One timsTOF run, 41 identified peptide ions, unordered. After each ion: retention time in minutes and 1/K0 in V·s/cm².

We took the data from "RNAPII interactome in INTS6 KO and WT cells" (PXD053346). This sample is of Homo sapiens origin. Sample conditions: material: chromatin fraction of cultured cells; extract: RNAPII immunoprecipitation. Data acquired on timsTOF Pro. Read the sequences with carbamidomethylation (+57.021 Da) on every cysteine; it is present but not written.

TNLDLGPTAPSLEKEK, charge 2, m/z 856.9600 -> 1/K0 1.066, RT 20.7 min
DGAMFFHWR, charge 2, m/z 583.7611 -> 1/K0 0.879, RT 30.6 min
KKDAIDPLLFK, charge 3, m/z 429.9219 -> 1/K0 0.780, RT 21.9 min
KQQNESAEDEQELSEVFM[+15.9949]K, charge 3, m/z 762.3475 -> 1/K0 0.887, RT 24.2 min
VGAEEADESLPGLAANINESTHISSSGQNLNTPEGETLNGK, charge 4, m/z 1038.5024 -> 1/K0 1.122, RT 30.9 min
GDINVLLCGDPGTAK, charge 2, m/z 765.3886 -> 1/K0 1.001, RT 27.2 min
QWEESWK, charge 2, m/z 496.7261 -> 1/K0 0.870, RT 18.8 min
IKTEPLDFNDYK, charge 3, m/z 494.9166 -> 1/K0 0.769, RT 22.1 min
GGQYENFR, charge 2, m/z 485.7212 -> 1/K0 0.800, RT 12.5 min
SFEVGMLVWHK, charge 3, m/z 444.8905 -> 1/K0 0.755, RT 32.2 min
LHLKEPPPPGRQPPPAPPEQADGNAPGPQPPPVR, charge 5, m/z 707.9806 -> 1/K0 0.870, RT 17.4 min
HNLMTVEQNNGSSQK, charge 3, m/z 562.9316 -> 1/K0 0.824, RT 10.7 min
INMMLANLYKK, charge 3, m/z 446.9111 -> 1/K0 0.760, RT 26.5 min
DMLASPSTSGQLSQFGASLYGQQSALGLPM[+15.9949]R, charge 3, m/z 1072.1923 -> 1/K0 1.191, RT 39.6 min
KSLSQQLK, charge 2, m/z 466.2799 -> 1/K0 0.786, RT 13.3 min
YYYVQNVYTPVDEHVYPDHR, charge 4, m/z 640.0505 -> 1/K0 0.851, RT 24.5 min
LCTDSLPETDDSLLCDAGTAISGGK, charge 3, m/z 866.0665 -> 1/K0 1.026, RT 34.9 min
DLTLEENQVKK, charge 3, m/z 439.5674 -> 1/K0 0.731, RT 14.7 min
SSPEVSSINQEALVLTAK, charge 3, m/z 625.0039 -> 1/K0 0.854, RT 29.6 min
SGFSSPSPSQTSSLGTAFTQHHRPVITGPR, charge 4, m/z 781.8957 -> 1/K0 0.961, RT 22.2 min
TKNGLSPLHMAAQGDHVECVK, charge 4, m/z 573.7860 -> 1/K0 0.858, RT 15.9 min
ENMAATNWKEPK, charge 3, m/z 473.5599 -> 1/K0 0.774, RT 13.8 min
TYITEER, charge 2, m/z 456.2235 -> 1/K0 0.798, RT 11.1 min
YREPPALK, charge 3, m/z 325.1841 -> 1/K0 0.688, RT 10.6 min
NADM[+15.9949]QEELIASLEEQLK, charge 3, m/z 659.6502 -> 1/K0 0.911, RT 40.6 min
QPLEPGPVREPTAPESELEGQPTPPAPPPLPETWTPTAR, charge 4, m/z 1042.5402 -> 1/K0 1.006, RT 33.2 min
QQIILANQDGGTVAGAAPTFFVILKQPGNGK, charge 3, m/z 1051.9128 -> 1/K0 1.252, RT 38.9 min
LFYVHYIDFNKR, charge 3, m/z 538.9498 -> 1/K0 0.810, RT 27.0 min
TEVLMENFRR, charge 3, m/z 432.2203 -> 1/K0 0.742, RT 19.6 min
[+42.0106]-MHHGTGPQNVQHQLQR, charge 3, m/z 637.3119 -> 1/K0 0.830, RT 10.7 min
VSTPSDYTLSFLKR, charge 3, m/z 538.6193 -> 1/K0 0.806, RT 28.8 min
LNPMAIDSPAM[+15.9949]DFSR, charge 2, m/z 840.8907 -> 1/K0 1.034, RT 28.8 min
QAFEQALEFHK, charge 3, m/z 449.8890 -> 1/K0 0.739, RT 22.1 min
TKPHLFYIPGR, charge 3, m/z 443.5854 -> 1/K0 0.809, RT 20.0 min
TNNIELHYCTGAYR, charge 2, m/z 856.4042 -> 1/K0 1.033, RT 18.0 min
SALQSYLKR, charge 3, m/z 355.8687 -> 1/K0 0.682, RT 16.5 min
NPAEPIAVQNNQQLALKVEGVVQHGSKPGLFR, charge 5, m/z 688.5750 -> 1/K0 0.903, RT 31.3 min
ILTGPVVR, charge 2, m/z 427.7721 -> 1/K0 0.769, RT 18.8 min
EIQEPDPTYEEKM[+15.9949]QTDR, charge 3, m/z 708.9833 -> 1/K0 0.906, RT 14.0 min
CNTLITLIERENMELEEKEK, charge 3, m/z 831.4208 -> 1/K0 0.979, RT 34.7 min
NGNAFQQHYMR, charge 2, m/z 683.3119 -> 1/K0 0.957, RT 13.5 min